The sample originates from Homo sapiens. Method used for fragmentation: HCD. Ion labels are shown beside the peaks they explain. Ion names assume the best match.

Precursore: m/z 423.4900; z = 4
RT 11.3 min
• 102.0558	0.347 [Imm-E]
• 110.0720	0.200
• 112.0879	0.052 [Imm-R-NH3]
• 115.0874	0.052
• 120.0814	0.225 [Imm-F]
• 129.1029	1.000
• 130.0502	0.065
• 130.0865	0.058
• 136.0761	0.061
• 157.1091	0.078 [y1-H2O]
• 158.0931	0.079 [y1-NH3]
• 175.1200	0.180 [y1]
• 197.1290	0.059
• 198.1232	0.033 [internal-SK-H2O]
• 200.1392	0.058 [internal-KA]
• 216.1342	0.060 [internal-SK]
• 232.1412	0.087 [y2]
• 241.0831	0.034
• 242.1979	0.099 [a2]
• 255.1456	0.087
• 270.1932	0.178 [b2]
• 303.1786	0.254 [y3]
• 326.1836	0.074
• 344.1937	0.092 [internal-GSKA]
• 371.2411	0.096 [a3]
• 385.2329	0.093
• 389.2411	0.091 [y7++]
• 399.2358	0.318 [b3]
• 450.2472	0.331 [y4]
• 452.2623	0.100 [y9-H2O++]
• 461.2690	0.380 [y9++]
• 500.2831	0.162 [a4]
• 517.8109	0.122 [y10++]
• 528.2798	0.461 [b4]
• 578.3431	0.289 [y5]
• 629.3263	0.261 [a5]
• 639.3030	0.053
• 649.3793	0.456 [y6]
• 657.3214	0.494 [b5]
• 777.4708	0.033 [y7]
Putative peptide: RIEEELGSKAKFAGR (0.90)
PTMs: none
Theoretical neutral mass: 1689.9162 Da
Precursor error: +8.7 ppm
Explained intensity: 75%
Bonds covered: 12 of 14
Protein: Alpha-enolase (ENO1, P06733)
Protein positions: 412-426
Taxon: Homo sapiens